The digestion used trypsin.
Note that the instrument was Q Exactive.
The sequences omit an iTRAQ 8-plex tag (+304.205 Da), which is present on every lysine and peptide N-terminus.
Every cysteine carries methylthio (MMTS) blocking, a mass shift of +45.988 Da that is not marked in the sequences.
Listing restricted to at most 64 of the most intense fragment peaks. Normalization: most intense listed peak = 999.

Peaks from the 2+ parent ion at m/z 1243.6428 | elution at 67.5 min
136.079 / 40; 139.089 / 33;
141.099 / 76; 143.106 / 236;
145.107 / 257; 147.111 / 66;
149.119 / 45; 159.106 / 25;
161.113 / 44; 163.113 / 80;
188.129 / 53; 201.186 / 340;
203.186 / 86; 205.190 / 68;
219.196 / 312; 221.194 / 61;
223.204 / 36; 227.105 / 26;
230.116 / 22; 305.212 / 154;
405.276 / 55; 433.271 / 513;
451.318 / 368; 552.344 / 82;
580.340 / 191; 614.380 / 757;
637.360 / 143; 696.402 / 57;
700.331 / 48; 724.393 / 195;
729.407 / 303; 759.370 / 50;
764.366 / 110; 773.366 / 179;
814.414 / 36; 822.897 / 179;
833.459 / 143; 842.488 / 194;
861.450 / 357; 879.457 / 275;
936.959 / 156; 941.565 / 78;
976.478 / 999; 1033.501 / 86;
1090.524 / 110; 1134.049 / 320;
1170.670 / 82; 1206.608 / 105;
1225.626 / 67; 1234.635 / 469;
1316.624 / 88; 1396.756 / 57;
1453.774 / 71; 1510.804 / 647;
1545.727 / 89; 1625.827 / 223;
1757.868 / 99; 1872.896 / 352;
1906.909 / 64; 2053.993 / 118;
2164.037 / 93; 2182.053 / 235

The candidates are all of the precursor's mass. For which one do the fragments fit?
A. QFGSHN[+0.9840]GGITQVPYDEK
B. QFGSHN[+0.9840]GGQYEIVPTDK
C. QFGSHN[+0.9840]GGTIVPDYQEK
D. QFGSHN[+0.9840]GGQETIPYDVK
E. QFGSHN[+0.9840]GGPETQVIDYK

Pick E, QFGSHN[+0.9840]GGPETQVIDYK. The b and y ion matches total 15 for A, 15 for B, 15 for C, 15 for D and 26 for E.

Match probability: 99%
Peak annotations: 305.212 is intact tag, 405.276 is a1, 433.271 is b1, 451.318 is y1, 552.344 is a2, 580.340 is b2, 614.380 is y2, 637.360 is b3, 696.402 is a4, 700.331 is b11-H2O 2+, 724.393 is b4, 729.407 is y3, 764.366 is b12-H2O 2+, 773.366 is b12 2+, 822.897 is b13 2+, 833.459 is a5, 842.488 is y4, 861.450 is b5, 936.959 is b15 2+, 941.565 is y5, 976.478 is b6, 1033.501 is b7, 1090.524 is b8, 1170.670 is y7, 1234.635 is precursor-H2O 2+, 1316.624 is b10, 1396.756 is y9, 1453.774 is y10, 1510.804 is y11, 1545.727 is b12, 1625.827 is y12, 1757.868 is b14, 1872.896 is b15, 2053.993 is y16